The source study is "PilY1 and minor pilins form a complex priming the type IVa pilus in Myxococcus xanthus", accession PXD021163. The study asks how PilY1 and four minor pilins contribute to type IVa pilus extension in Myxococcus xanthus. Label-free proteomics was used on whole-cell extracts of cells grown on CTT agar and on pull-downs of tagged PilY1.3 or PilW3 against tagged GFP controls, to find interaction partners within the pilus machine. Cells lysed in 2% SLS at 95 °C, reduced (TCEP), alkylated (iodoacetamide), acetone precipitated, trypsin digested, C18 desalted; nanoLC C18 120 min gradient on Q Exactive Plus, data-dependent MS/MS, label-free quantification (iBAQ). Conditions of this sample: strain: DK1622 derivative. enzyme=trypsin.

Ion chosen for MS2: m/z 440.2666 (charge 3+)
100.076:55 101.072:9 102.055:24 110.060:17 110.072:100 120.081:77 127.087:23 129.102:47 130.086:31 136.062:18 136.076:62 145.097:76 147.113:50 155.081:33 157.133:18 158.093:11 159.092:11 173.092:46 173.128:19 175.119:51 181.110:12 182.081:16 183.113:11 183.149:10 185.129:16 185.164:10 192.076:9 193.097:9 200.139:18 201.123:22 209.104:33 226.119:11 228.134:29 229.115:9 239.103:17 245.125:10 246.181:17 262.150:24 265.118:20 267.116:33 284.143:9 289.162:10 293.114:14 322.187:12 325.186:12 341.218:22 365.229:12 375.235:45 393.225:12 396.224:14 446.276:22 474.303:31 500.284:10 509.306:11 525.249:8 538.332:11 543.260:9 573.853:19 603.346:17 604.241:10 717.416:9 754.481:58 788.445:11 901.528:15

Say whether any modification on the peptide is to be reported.
The answer is no.

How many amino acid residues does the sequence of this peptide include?
A total of 13 residues.

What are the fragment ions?
110.072 = imm H; 129.102 = y1-H2O; 130.086 = y1-NH3; 145.097 = a2; 147.113 = y1; 155.081 = b2-H2O; 173.092 = b2; 226.119 = b3-H2O; 246.181 = y2; 322.187 = internal-LAH; 325.186 = internal-PNI; 393.225 = internal-ALAH; 396.224 = internal-PNIA; 446.276 = y8++; 509.306 = internal-PNIAL; 538.332 = y10++; 573.853 = y11++; 754.481 = y7

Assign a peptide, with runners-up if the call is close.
{"ATALAHPNIALVK": 0.99}

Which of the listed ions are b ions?
b2.

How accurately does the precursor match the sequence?
Error +0.8 ppm vs. calculated m/z 440.2662.

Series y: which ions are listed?
y1, y2, y7, y8, y10 and y11.

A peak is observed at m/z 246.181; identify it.
The peak at m/z 246.181 comes from y2, that is, the last 2 residues (VK), charge 1+.